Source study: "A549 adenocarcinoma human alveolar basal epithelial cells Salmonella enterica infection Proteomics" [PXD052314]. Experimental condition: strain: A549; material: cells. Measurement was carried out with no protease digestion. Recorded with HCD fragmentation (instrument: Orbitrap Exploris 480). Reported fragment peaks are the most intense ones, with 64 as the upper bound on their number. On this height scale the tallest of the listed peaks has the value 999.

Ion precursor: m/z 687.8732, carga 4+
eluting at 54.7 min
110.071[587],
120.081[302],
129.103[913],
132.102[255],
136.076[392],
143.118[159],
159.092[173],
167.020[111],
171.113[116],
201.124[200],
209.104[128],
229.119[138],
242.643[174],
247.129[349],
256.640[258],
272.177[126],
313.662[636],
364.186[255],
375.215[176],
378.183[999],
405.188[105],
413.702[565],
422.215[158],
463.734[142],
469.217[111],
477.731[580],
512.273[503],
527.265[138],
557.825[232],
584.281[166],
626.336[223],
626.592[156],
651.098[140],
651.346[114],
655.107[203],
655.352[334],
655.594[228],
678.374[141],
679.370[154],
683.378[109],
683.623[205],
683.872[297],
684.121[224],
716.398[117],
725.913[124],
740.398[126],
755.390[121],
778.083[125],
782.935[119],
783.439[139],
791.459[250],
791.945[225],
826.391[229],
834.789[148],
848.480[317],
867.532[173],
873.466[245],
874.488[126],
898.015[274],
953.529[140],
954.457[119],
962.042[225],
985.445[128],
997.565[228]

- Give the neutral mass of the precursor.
  2747.464 Da, obtained as 4 × (m/z − 1.00728).

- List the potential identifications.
  1. RAFHNEAQVNPERKNLKWIGLDL [0.99]

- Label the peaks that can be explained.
  132.102,y1
247.129,y2
716.398,y6
791.459,y13(2+)
848.480,y14(2+)
898.015,y15(2+)
962.042,y16(2+)
997.565,y17(2+)
375.215,b3
512.273,b4
256.640,b4(2+)
313.662,b5(2+)
378.183,b6(2+)
826.391,b7
413.702,b7(2+)
954.457,b8
477.731,b8(2+)
527.265,b9(2+)
584.281,b10(2+)
422.215,b11(3+)
740.398,b18(3+)
778.083,b19(3+)
834.789,b21(3+)
229.119,y2-18
953.529,y16-17(2+)
405.188,b7-17(2+)
469.217,b8-17(2+)
683.623,precursor-17(4+)
143.118,int. IG-28
171.113,int. IG
110.071,H immonium
120.081,F immonium
159.092,W immonium
683.872,precursor-17(4+) iso1
684.121,precursor-17(4+) iso2